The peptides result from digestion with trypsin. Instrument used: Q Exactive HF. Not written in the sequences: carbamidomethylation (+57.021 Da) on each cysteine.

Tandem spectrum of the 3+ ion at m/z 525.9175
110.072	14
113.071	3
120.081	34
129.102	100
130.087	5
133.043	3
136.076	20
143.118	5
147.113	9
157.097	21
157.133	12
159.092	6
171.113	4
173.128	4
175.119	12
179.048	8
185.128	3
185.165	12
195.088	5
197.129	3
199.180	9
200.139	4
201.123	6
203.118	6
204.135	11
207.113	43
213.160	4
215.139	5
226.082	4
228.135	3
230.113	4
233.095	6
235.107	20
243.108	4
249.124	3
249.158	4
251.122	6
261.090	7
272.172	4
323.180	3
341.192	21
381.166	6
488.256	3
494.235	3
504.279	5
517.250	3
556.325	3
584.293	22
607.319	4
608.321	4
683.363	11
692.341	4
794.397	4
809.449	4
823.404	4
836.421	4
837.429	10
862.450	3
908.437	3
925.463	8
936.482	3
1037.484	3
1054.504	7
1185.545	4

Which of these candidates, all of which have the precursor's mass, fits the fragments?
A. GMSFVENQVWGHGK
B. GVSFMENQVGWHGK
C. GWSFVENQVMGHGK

B; GVSFMENQVGWHGK.

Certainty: near certain, 99%
What each peak is: 110.072 Imm-H; 120.081 Imm-F; 129.102 a2; 130.087 y1-NH3; 147.113 y1; 157.097 b2; 159.092 Imm-W; 195.088 internal HG; 200.139 internal QV-CO; 204.135 y2; 207.113 internal SF-CO; 228.135 internal QV; 233.095 internal ME-CO; 235.107 internal SF; 243.108 internal NQ; 261.090 internal ME; 323.180 y3-H2O; 341.192 y3; 381.166 internal GWH; 584.293 y5; 683.363 y6; 794.397 y7-NH3; 908.437 y8-NH3; 925.463 y8; 1037.484 y9-NH3; 1054.504 y9; 1185.545 y10